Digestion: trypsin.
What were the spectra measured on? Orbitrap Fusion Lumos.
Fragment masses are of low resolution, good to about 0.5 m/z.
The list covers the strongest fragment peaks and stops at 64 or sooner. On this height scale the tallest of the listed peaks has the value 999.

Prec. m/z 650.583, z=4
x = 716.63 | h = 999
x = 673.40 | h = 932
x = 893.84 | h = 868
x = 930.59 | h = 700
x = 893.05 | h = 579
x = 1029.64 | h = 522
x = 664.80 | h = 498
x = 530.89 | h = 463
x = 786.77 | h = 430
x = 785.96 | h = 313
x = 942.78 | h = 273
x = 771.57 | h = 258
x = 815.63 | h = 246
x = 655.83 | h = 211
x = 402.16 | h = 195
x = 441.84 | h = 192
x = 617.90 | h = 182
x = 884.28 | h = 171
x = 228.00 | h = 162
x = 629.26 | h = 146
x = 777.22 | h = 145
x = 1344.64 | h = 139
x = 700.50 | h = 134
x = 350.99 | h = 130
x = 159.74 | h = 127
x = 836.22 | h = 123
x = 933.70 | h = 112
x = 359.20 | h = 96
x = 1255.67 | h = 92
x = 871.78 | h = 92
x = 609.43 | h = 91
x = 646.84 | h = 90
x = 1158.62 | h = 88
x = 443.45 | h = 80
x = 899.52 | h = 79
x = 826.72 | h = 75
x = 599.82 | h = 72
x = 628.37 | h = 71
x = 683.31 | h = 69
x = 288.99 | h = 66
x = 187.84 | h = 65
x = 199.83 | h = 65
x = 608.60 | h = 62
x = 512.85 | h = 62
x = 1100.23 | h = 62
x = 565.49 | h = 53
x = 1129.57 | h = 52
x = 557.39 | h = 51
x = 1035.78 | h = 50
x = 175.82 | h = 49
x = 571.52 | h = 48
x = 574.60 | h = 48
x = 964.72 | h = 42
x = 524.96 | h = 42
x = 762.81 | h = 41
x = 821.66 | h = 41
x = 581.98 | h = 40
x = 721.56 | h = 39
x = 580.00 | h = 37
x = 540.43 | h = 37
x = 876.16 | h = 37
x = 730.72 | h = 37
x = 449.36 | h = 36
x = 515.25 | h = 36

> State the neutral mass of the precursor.
Evaluating 4 × (m/z − 1.00728) gives 2598.303 Da.

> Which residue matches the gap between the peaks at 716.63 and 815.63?
The spacing of 99.00 matches valine (V), whose residue mass is 99.07.

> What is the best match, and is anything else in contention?
* SVNRNEAKTESQPEVDVWEILR	almost certain

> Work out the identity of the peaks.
{"b(6)^2": 350.99, "y(5)^2": 359.20, "b(10)^2": 565.49, "b(5)": 571.52, "y(9)^2": 580.00, "b(6)": 700.50, "y(5)": 716.63, "b(13)^2": 721.56, "b(7)": 771.57, "b(14)-H2O^2": 777.22, "b(14)^2": 785.96, "y(6)": 815.63, "b(15)-H2O^2": 826.72, "b(16)-H2O^2": 884.28, "b(16)^2": 893.05, "b(8)": 899.52, "y(7)": 930.59, "b(17)-H2O^2": 933.70, "b(17)^2": 942.78, "y(8)": 1029.64, "b(18)^2": 1035.78, "b(19)^2": 1100.23, "b(10)": 1129.57, "y(9)": 1158.62, "y(10)": 1255.67, "b(12)": 1344.64}

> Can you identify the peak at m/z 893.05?
The ion observed at m/z 893.05 is b(16)^2. It represents the first 16 residues (SVNRNEAKTESQPEVD), charge 2+.